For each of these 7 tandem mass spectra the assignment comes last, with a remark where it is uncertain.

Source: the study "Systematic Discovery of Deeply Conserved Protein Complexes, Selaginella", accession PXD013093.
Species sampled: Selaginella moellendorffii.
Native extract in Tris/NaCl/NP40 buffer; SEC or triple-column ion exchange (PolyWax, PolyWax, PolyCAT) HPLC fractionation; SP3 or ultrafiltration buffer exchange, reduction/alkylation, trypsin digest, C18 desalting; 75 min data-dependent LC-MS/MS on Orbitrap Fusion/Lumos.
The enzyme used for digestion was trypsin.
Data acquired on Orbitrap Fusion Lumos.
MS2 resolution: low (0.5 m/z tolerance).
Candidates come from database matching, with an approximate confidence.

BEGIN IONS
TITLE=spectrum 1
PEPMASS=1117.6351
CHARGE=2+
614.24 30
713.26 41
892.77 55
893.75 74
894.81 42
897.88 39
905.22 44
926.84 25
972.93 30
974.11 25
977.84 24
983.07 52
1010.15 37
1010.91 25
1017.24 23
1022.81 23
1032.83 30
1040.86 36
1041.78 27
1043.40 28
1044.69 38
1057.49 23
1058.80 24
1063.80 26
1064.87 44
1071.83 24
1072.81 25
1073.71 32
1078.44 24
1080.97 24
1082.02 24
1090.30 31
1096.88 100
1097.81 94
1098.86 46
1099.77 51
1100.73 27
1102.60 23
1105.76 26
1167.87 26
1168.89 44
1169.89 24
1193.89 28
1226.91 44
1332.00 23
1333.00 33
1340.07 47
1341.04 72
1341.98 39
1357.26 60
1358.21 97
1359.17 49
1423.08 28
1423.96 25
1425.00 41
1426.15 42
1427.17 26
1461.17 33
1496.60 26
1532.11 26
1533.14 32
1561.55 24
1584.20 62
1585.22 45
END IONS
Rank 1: VAVIGGGFM[Oxidation]GSGIVTALILSNIK with an M+1 precursor - 20%; VAVIGGGFM[Oxidation]GSGIVTALILSN[Deamidated]IK - 10%
Matched peaks for the first candidate:
- 905.22: b10
- 1058.80: y22-18^2
- 1071.83: y10
- 1533.14: y15

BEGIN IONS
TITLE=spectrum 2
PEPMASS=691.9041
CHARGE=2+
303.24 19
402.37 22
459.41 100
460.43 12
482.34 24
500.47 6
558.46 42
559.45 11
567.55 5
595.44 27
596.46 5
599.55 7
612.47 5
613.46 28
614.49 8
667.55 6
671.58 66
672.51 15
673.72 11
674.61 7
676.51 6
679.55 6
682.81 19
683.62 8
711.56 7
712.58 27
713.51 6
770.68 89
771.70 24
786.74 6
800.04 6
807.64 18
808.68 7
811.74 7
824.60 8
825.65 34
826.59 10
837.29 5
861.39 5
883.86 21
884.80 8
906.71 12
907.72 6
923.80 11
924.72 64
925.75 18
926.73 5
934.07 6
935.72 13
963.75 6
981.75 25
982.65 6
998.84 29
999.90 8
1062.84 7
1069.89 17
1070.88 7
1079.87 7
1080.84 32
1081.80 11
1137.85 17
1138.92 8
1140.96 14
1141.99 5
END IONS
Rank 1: ELAADIVIVGVGAR - 99%
PTMs: none; Formula: C61H107N17O19; Share of listed intensity explained: 84%; Order taken from the database: E1-L2, A13-R14
Matched peaks:
- 303.24: y3
- 402.37: y4
- 459.41: y5
- 460.43: y5 13C
- 482.34: b5-18
- 500.47: b5
- 558.46: y6
- 559.45: y6 13C
- 595.44: b6-18
- 613.46: b6
- 614.49: b6 13C
- 671.58: y7
- 672.51: y7 13C
- 712.58: b7
- 713.51: b7 13C
- 770.68: y8
- 771.70: y8 13C
- 807.64: b8-18
- 808.68: b8-18 13C
- 825.65: b8
- 826.59: b8 13C
- 883.86: y9
- 884.80: y9 13C
- 906.71: b9-18
- 924.72: b9
- 925.75: b9 13C
- 963.75: b10-18
- 981.75: b10
- 982.65: b10 13C
- 998.84: y10
- 999.90: y10 13C
- 1062.84: b11-18
- 1069.89: y11
- 1070.88: y11 13C
- 1080.84: b11
- 1081.80: b11 13C
- 1137.85: b12
- 1138.92: b12 13C
- 1140.96: y12
- 1141.99: y12 13C

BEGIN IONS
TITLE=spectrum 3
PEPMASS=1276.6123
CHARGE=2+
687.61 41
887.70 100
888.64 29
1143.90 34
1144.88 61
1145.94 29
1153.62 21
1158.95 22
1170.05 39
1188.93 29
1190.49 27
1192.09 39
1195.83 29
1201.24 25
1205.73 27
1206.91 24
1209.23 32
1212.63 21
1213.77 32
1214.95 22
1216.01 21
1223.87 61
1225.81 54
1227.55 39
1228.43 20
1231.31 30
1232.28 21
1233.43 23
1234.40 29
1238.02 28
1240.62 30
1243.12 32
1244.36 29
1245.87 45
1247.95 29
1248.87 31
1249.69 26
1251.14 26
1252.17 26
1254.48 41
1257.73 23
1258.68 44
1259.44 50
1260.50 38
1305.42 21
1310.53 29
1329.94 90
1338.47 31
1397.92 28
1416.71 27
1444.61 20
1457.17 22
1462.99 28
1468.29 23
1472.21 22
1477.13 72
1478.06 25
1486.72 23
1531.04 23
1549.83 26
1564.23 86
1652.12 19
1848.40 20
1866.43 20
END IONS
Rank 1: GGSW[Dioxidation]NNGNGLSFGGAGTVSLGASPSIR - 35%
Matched peaks:
- 687.61: y7
- 887.70: y9
- 888.64: y9 13C
- 1144.88: y12
- 1145.94: y12 13C
- 1195.83: a12
- 1205.73: b12-18
- 1206.91: b12-18 13C
- 1223.87: b12
- 1329.94: y15
- 1477.13: y16
- 1478.06: y16 13C
- 1549.83: b17-17
- 1564.23: y17

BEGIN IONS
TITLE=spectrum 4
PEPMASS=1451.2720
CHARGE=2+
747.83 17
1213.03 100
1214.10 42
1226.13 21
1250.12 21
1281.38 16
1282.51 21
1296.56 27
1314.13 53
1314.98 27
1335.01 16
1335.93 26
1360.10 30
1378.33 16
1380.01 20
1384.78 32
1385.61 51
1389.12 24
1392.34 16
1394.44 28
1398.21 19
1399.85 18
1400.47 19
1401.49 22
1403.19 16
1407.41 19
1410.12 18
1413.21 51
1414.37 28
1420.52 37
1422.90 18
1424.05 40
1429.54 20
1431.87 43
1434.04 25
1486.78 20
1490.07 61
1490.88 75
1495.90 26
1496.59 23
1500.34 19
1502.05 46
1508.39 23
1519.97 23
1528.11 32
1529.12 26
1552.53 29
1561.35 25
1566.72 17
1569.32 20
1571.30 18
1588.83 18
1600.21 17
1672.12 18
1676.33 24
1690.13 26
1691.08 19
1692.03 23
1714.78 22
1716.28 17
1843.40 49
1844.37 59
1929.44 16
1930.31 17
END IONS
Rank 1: no peptide assigned

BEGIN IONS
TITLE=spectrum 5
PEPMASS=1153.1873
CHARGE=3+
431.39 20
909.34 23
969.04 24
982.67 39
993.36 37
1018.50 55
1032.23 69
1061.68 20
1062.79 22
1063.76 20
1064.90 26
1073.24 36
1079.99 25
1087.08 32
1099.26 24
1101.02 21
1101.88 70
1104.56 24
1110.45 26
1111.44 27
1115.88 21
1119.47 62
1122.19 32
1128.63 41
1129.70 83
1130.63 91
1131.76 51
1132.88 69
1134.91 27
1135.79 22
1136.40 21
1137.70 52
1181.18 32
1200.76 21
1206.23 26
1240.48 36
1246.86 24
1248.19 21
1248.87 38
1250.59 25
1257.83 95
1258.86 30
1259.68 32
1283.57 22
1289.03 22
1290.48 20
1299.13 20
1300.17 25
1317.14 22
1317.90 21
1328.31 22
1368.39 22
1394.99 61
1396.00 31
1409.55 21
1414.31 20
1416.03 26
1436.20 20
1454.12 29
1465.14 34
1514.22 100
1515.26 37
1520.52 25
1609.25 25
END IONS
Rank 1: GALYFSGEHTHEHYN[Deamidated]GYVHGAYYSGIDAANR - 70%
Matched peaks:
- 431.39: y4
- 1073.24: y28^3
- 1101.02: b19^2
- 1129.70: y10 or y20^2
- 1200.76: y11 or b11
- 1246.86: b22^2
- 1248.87: y22^2
- 1257.83: y12
- 1258.86: y12 13C
- 1317.14: y23^2
- 1328.31: b23^2
- 1394.99: y13
- 1396.00: y13 13C
- 1454.12: y26^2
- 1514.22: b27^2

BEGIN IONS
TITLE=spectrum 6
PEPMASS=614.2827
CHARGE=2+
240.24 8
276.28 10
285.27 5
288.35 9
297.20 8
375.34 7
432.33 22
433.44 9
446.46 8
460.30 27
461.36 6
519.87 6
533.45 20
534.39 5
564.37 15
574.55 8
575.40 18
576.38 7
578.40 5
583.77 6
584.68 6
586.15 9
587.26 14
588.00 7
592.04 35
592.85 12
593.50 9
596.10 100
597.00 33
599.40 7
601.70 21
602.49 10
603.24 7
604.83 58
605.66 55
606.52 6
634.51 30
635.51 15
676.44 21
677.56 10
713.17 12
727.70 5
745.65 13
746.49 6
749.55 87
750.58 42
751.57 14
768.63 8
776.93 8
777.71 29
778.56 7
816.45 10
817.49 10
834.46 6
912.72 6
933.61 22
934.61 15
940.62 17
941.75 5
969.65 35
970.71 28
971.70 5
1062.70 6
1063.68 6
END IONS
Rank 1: EQGYDTSAVEK with an M+1 precursor - 99%
PTMs: none; Formula: C51H79N13O22; Share of listed intensity explained: 44%; Order taken from the database: E1-Q2, E10-K11
Matched peaks:
- 240.24: b2-18
- 276.28: y2
- 297.20: b3-18
- 375.34: y3
- 446.46: y4
- 460.30: b4-18
- 533.45: y5
- 534.39: y5 13C
- 575.40: b5-18
- 593.50: b5
- 604.83: prec-18^2
- 634.51: y6
- 635.51: y6 13C
- 676.44: b6-18
- 677.56: b6-18 13C
- 749.55: y7
- 750.58: y7 13C
- 834.46: b8-18
- 912.72: y8
- 933.61: b9-18
- 934.61: b9-18 13C
- 969.65: y9
- 1062.70: b10-18
- 1063.68: b10-17

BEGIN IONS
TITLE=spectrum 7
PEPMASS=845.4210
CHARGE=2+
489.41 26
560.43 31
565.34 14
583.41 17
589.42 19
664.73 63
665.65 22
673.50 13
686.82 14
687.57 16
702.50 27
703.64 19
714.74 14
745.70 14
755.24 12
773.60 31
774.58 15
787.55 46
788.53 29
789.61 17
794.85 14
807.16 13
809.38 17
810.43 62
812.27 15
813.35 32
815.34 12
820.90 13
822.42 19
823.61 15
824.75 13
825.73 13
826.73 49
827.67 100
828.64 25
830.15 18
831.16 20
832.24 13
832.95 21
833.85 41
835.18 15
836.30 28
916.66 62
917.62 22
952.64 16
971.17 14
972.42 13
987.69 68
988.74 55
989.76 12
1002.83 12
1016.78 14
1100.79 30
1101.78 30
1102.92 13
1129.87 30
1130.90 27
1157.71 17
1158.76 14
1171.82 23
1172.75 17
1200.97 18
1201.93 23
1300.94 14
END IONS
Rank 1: M[Oxidation]IEQALAENIADQAR with an M+1 precursor - 99%
PTMs: oxidation on M1; Formula: C69H117N21O26S; Share of listed intensity explained: 39%; Order taken from the database: M1-Q4, D12-R15
Matched peaks:
- 489.41: y4
- 560.43: y5
- 589.42: b5
- 673.50: y6
- 702.50: b6
- 773.60: b7
- 774.58: b7 13C
- 787.55: y7
- 788.53: y7 13C
- 836.30: prec-18^2
- 916.66: y8
- 917.62: y8 13C
- 987.69: y9
- 988.74: y9 13C
- 1016.78: b9
- 1100.79: y10
- 1129.87: b10
- 1130.90: b10 13C
- 1171.82: y11
- 1172.75: y11 13C